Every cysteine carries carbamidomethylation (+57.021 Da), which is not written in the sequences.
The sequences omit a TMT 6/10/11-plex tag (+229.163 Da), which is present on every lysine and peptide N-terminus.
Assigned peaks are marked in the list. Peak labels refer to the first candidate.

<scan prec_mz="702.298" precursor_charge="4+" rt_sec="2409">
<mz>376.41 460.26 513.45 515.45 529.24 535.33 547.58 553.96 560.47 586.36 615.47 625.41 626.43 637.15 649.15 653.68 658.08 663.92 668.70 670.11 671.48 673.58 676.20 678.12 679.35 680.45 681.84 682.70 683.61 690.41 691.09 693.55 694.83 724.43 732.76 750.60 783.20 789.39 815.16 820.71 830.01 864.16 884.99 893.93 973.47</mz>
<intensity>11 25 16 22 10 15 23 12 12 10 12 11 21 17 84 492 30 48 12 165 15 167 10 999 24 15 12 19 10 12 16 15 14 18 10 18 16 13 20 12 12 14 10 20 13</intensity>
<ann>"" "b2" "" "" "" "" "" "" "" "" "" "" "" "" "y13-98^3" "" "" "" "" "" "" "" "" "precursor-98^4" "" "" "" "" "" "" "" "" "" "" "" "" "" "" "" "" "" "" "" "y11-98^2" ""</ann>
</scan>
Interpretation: DDS[+79.9663]HSAEDS[+79.9663]EDEKDDHK
ID confidence: 0.45
Competing matches: DDSHS[+79.9663]AEDS[+79.9663]EDEKDDHK, 0.45; DDS[+79.9663]HS[+79.9663]AEDSEDEKDDHK, 0.10
These differ only in where the modification sits.
Protein match: Nuclear ubiquitous casein and cyclin-dependent kinase substrate 1 (Nucks1, Q80XU3)
Position in protein: 71-87
Taxon: Mus musculus

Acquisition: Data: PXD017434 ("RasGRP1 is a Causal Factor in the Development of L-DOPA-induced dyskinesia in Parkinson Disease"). The biological source of the sample is Mus musculus. Digestion protease: trypsin. Mass spectrometer: Orbitrap Fusion. Fragmentation method: CID. MS2 resolution: low (0.5 m/z tolerance).